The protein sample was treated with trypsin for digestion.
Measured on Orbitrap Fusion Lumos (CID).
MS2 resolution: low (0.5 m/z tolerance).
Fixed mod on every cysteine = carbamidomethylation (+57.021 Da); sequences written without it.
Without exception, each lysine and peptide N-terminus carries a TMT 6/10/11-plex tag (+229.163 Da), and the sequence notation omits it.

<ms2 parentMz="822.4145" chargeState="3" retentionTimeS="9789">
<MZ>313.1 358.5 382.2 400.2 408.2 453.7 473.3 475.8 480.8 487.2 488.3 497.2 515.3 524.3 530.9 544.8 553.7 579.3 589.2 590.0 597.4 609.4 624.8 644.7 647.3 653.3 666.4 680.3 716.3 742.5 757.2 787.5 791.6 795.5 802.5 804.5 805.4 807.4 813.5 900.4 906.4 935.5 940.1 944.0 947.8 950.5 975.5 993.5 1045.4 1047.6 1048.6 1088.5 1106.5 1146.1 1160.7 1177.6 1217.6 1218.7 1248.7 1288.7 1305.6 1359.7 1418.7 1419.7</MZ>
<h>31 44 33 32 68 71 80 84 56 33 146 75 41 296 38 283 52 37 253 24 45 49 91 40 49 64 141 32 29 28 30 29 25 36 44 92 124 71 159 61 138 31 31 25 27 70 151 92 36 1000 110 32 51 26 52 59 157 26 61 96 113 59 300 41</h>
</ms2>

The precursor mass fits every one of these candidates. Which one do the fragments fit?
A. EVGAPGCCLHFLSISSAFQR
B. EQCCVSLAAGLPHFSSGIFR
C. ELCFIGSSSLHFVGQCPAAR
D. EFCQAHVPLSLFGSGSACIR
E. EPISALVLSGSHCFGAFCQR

Answer: B
b and y ions that find a matching peak: 5 for A, 27 for B, 3 for C, 4 for D and 3 for E.

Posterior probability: 0.99
Assignments: {"y5": 579.3, "y6": 666.4, "y7": 813.5, "y8": 950.5, "y8²⁺": 475.8, "y9": 1047.6, "y9²⁺": 524.3, "y10": 1160.7, "y11": 1217.6, "y11²⁺": 609.4, "y12": 1288.7, "y13": 1359.7, "y13²⁺": 680.3, "b2": 487.2, "b3": 647.3, "b4": 807.4, "b5": 906.4, "b6": 993.5, "b7": 1106.5, "b8": 1177.6, "b8²⁺": 589.2, "b9": 1248.7, "b9²⁺": 624.8, "b10": 1305.6, "b10²⁺": 653.3, "b11": 1418.7, "b14²⁺": 900.4, "b15²⁺": 944.0, "b19²⁺": 1146.1, "y7-H2O": 795.5, "b6-H2O": 975.5, "b7-H2O": 1088.5, "y9 13C": 1048.6, "y11 13C": 1218.7, "b11 13C": 1419.7}